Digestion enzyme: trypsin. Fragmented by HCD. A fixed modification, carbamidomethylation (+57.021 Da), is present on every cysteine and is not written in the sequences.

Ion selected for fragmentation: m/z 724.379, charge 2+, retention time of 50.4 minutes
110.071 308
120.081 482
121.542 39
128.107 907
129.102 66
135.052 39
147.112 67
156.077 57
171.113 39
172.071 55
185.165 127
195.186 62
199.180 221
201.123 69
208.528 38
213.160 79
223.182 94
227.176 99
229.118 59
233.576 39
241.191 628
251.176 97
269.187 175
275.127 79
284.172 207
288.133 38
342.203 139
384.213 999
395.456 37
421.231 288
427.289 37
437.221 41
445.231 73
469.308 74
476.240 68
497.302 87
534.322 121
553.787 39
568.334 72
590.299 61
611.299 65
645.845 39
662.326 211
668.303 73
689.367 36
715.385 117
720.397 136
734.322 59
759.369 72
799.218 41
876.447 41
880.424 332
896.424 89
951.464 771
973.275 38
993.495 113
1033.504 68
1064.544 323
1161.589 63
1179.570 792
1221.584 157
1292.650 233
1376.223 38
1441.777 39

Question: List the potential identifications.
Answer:
* (ac)-LLDIACWIHHK, 99%

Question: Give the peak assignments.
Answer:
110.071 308 imm H
120.081 482 none
121.542 39 none
128.107 907 a1+
129.102 66 y1-H2O+
135.052 39 none
147.112 67 y1+
156.077 57 none
171.113 39 none
172.071 55 none
185.165 127 none
195.186 62 none
199.180 221 none
201.123 69 int(LD-CO)
208.528 38 none
213.160 79 none
223.182 94 none
227.176 99 none
229.118 59 int(LD)
233.576 39 none
241.191 628 a2+
251.176 97 b2-H2O+
269.187 175 b2+
275.127 79 int(HH)
284.172 207 y2+
288.133 38 none
342.203 139 int(LDI)
384.213 999 b3+
395.456 37 none
421.231 288 y3+
427.289 37 none
437.221 41 none
445.231 73 none
469.308 74 none
476.240 68 y7++
497.302 87 b4+
534.322 121 y4+
553.787 39 none
568.334 72 b5+
590.299 61 y9++
611.299 65 none
645.845 39 none
662.326 211 none
668.303 73 none
689.367 36 none
715.385 117 precursor-H2O++
720.397 136 y5+
734.322 59 none
759.369 72 none
799.218 41 none
876.447 41 none
880.424 332 y6+
896.424 89 b7-H2O+
951.464 771 y7+
973.275 38 none
993.495 113 none
1033.504 68 none
1064.544 323 y8+
1161.589 63 none
1179.570 792 y9+
1221.584 157 none
1292.650 233 y10+
1376.223 38 none
1441.777 39 none